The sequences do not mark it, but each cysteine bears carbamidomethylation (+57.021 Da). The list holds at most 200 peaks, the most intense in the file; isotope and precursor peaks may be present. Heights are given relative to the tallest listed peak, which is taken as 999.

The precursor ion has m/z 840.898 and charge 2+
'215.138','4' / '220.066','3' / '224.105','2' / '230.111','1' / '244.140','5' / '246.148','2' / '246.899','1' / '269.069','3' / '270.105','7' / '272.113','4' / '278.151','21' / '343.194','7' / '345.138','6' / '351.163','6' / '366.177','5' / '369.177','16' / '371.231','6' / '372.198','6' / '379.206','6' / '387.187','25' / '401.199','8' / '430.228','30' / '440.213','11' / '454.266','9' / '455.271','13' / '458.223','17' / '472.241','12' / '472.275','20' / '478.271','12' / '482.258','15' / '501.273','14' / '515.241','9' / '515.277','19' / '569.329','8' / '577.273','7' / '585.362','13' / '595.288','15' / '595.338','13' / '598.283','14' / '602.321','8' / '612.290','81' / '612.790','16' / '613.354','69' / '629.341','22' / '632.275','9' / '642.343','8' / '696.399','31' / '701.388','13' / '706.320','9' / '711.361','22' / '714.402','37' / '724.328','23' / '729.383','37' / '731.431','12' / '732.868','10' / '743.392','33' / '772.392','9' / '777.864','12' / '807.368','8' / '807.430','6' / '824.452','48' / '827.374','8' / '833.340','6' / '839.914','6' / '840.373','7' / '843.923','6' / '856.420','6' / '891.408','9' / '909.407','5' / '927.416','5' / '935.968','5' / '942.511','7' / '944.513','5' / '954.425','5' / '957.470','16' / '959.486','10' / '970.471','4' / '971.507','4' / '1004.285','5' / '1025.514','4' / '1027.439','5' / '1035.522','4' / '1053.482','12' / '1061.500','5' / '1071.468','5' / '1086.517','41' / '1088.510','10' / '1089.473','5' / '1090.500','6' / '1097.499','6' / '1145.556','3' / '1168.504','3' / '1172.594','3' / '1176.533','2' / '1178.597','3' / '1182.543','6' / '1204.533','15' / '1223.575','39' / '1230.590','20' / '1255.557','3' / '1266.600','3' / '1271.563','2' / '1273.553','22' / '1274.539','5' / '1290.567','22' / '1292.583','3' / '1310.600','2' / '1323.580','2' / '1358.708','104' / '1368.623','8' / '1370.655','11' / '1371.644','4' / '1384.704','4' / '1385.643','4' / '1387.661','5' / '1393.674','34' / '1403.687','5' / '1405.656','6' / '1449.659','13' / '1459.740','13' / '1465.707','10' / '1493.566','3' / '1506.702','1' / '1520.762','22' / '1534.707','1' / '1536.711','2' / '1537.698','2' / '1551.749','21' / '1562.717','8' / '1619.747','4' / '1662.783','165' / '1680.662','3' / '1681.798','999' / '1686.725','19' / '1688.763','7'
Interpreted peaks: 278.15 (y2), 478.27 (y4), 856.42 (y7), 957.47 (y8), 1086.52 (y9), 1223.58 (y10), 612.29 (y10(2+)), 1393.67 (y12), 732.87 (y13(2+)), 1551.75 (y14), 345.14 (b4), 458.22 (b5), 595.29 (b6), 724.33 (b7), 1089.47 (b10), 1290.57 (b12), 1534.71 (b14), 270.11 (b3-H2O), 440.21 (b5-H2O), 577.27 (b6-H2O), 706.32 (b7-H2O), 807.37 (b8-H2O), 1071.47 (b10-H2O), 1273.55 (b12-NH3), 1385.64 (b13-H2O), 430.23 (a5), 1506.70 (a14), 612.79 (y10(2+)+i)
Likeliest peptide: ESAGIHETTYNSIMK
Confidence: 99%
Modified residues: none | Molecular formula: C71H113N19O26S | Theoretical neutral mass: 1679.7825 Da | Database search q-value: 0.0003 | Precursor neutral mass: 1679.781 Da | Termini: one end was not made by the enzyme | Residues whose order the peaks leave open: T9-Y10

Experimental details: Taxonomy: Homo sapiens. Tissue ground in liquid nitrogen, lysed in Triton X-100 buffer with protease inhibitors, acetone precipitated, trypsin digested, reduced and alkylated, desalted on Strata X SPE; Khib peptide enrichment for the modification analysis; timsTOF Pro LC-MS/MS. Proteins were subjected to digestion with trypsin. Source instrument: timsTOF Pro. Charge deconvolution was applied to those fragments whose charge was readable.